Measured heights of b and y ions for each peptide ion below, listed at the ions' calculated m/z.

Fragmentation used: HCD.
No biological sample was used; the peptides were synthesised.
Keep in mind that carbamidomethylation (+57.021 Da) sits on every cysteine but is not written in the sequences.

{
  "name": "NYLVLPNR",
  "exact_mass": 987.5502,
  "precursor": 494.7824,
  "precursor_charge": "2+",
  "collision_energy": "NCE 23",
  "peak_list": [[250.1530, 2, "y4++"], [278.1135, 41, "b2"], [391.1976, 62, "b3"], [437.7609, 3, "y7++"], [490.2660, 14, "b4"], [499.2987, 100, "y4"], [598.3671, 56, "y5"], [711.4512, 83, "y6"]]
}

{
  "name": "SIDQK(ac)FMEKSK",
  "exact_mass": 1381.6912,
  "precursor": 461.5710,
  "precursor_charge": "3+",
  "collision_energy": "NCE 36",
  "peak_list": [[147.1128, 50, "y1"], [201.1234, 100, "b2"], [234.1448, 65, "y2"], [316.1503, 4, "b3"], [362.2398, 54, "y3"], [470.2520, 21, "y7++"], [491.2824, 49, "y4"], [534.2813, 4, "y8++"], [591.7948, 24, "y9++"], [622.3229, 76, "y5"], [769.3913, 97, "y6"], [939.4968, 57, "y7"]]
}

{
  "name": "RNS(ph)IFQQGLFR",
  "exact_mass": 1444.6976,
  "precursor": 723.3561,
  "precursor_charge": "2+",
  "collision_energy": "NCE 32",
  "peak_list": [[175.1190, 69, "y1"], [271.1513, 53, "b2"], [322.1874, 14, "y2"], [435.2714, 4, "y3"], [438.1497, 9, "b3"], [492.2929, 24, "y4"], [506.2240, 7, "b8++"], [620.3515, 29, "y5"], [698.3021, 13, "b5"], [748.4100, 32, "y6"], [826.3607, 11, "b6"], [895.4785, 86, "y7"], [954.4193, 12, "b7"], [1008.5625, 100, "y8"], [1011.4408, 13, "b8"], [1124.5248, 11, "b9"], [1175.5609, 13, "y9"], [1271.5933, 6, "b10"]]
}

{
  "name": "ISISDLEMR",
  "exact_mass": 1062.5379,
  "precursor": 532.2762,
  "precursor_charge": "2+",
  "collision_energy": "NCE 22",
  "peak_list": [[175.1190, 5, "y1"], [201.1234, 59, "b2"], [306.1594, 6, "y2"], [314.2074, 4, "b3"], [401.2395, 6, "b4"], [432.2182, 34, "y7++"], [435.2020, 13, "y3"], [475.7342, 6, "y8++"], [516.2664, 4, "b5"], [548.2861, 12, "y4"], [629.3505, 2, "b6"], [663.3130, 23, "y5"], [750.3451, 100, "y6"], [863.4291, 79, "y7"], [950.4612, 70, "y8"]]
}

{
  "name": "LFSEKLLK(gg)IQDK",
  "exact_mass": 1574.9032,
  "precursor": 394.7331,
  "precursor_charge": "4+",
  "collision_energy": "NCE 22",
  "peak_list": [[147.1128, 10, "y1"], [261.1598, 23, "b2"], [262.1397, 16, "y2"], [373.2138, 10, "y5++"], [390.1983, 14, "y3"], [429.7558, 10, "y6++"], [439.2575, 51, "y10+++"], [486.2979, 4, "y7++"], [488.2803, 100, "y11+++"], [503.2824, 27, "y4"], [537.3213, 3, "b8++"], [550.3453, 18, "y8++"], [605.3293, 4, "b5"], [614.8666, 23, "y9++"], [658.3826, 49, "y10++"], [718.4134, 7, "b6"], [745.4203, 6, "y5"]]
}

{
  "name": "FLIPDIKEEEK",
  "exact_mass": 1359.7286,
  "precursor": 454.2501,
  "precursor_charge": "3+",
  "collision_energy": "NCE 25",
  "peak_list": [[147.1128, 2, "y1"], [261.1598, 28, "b2"], [276.1554, 5, "y2"], [331.6714, 1, "y5++"], [374.2438, 4, "b3"], [388.2134, 24, "y6++"], [445.7269, 3, "y7++"], [494.2533, 100, "y8++"], [534.2406, 5, "y4"], [550.7953, 69, "y9++"], [607.3373, 6, "y10++"], [662.3356, 4, "y5"], [775.4196, 3, "y6"], [890.4465, 4, "y7"], [987.4993, 10, "y8"]]
}

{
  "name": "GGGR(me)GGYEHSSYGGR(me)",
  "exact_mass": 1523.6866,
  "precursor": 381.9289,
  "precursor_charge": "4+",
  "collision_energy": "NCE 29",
  "peak_list": [[115.0502, 17, "b2"], [152.0924, 5, "y3++"], [171.5979, 2, "b4++"], [189.1346, 14, "y1"], [200.1086, 2, "b5++"], [233.6241, 2, "y4++"], [246.1561, 21, "y2"], [303.1775, 100, "y3"], [310.1510, 1, "b7++"], [342.1884, 4, "b4"], [389.1855, 18, "y7++"], [399.2099, 6, "b5"], [427.1865, 2, "b13+++"], [443.2017, 13, "b9++"], [451.8813, 1, "y12+++"], [453.7068, 3, "y8++"], [456.2314, 3, "b6"], [466.2408, 34, "y4"], [470.8885, 32, "y13+++"], [486.7177, 9, "b10++"], [489.8956, 36, "y14+++"], [530.2338, 5, "b11++"], [553.2729, 48, "y5"], [563.7493, 1, "y10++"], [592.2599, 5, "y11++"], [619.2947, 3, "b7"], [640.3049, 67, "y6"], [748.3373, 7, "b8"], [777.3638, 5, "y7"]]
}

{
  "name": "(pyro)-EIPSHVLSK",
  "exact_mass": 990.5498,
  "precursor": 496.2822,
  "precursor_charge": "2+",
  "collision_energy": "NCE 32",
  "peak_list": [[147.1128, 15, "y1"], [225.1234, 3, "b2"], [234.1448, 20, "y2"], [292.1818, 6, "y5++"], [335.6978, 4, "y6++"], [347.2289, 10, "y3"], [384.2242, 100, "y7++"], [446.2973, 9, "y4"], [546.2671, 11, "b5"], [583.3562, 11, "y5"], [645.3355, 10, "b6"], [670.3882, 21, "y6"], [758.4196, 5, "b7"], [767.4410, 19, "y7"], [845.4516, 2, "b8"]]
}

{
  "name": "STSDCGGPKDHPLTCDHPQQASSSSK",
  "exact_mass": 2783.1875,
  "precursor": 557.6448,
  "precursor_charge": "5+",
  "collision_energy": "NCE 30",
  "peak_list": [[147.1128, 10, "y1"], [161.0921, 65, "y3++"], [189.0870, 49, "b2"], [234.1448, 11, "y2"], [321.1768, 2, "y3"], [408.2089, 2, "y4"], [460.2276, 99, "y9++"], [495.2409, 8, "y5"], [528.7571, 5, "y10++"], [548.2545, 100, "y15+++"], [566.2780, 10, "y6"], [571.7302, 4, "b11++"], [586.2706, 1, "y11++"], [593.9408, 5, "y16+++"], [666.2859, 25, "y12++"], [694.3366, 21, "y7"], [707.3323, 8, "y19+++"], [716.8097, 66, "y13++"], [726.3395, 15, "y20+++"], [727.3224, 5, "b14++"], [745.3467, 48, "y21+++"], [773.3517, 27, "y14++"], [798.6902, 34, "y22+++"], [821.8781, 44, "y15++"], [822.3952, 43, "y8"], [837.0325, 8, "y23+++"], [866.0432, 2, "y24+++"], [890.3672, 6, "b9"], [919.4479, 22, "y9"], [947.9210, 2, "y17++"]]
}

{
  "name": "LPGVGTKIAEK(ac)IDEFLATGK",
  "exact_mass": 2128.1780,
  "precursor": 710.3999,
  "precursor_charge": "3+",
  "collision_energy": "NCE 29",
  "peak_list": [[147.1128, 14, "y1"], [204.1343, 25, "y2"], [211.1441, 25, "b2"], [268.1656, 16, "b3"], [305.1819, 35, "y3"], [367.2340, 14, "b4"], [376.2191, 32, "y4"], [489.3031, 8, "y5"], [568.8373, 35, "b11++"], [582.3190, 5, "y10++"], [636.3715, 22, "y6"], [653.3981, 6, "b7"], [682.3588, 5, "y12++"], [682.8928, 14, "b13++"], [747.4141, 14, "b14++"], [765.4141, 22, "y7"], [853.4722, 17, "y15++"], [880.4411, 100, "y8"], [881.9829, 54, "y16++"], [931.5171, 25, "y17++"], [960.0278, 90, "y18++"], [993.5251, 56, "y9"], [1008.5543, 40, "y19++"], [1136.6674, 5, "b11"], [1163.6306, 14, "y10"]]
}

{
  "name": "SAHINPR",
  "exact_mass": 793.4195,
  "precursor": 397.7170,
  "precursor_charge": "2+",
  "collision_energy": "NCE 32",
  "peak_list": [[159.0764, 5, "b2"], [175.1190, 14, "y1"], [272.1717, 17, "y2"], [296.1353, 25, "b3"], [318.6824, 100, "y5++"], [354.2010, 10, "y6++"], [386.2146, 42, "y3"], [409.2194, 2, "b4"], [499.2987, 93, "y4"], [523.2623, 3, "b5"], [636.3576, 25, "y5"], [707.3947, 1, "y6"]]
}

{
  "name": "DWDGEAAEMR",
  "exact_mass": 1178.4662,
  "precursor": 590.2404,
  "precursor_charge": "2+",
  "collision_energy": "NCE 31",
  "peak_list": [[175.1190, 7, "y1"], [302.1135, 31, "b2"], [306.1594, 17, "y2"], [417.1405, 8, "b3"], [435.2020, 6, "y3"], [474.1619, 3, "b4"], [506.2391, 15, "y4"], [577.2762, 39, "y5"], [603.2045, 1, "b5"], [706.3188, 11, "y6"], [763.3403, 62, "y7"], [878.3672, 100, "y8"]]
}

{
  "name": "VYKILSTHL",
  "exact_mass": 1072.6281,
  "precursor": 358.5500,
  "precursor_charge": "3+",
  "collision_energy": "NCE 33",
  "peak_list": [[132.1019, 5, "y1"], [263.1390, 2, "b2"], [269.1608, 100, "y2"], [370.2085, 24, "y3"], [391.2340, 2, "b3"], [406.2554, 12, "y7++"], [457.2405, 51, "y4"], [504.3181, 7, "b4"], [570.3246, 52, "y5"], [683.4086, 42, "y6"], [811.5036, 6, "y7"]]
}

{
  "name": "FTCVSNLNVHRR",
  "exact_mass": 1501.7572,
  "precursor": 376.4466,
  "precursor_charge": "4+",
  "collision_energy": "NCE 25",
  "peak_list": [[175.1190, 12, "y1"], [234.6431, 2, "y3++"], [249.1234, 6, "b2"], [265.4963, 2, "y6+++"], [284.1773, 12, "y4++"], [341.1988, 46, "y5++"], [397.7408, 57, "y6++"], [409.1540, 19, "b3"], [454.7623, 100, "y7++"], [468.2790, 2, "y3"], [498.2783, 59, "y8++"], [508.2224, 9, "b4"], [547.8125, 8, "y9++"], [627.8278, 2, "y10++"]]
}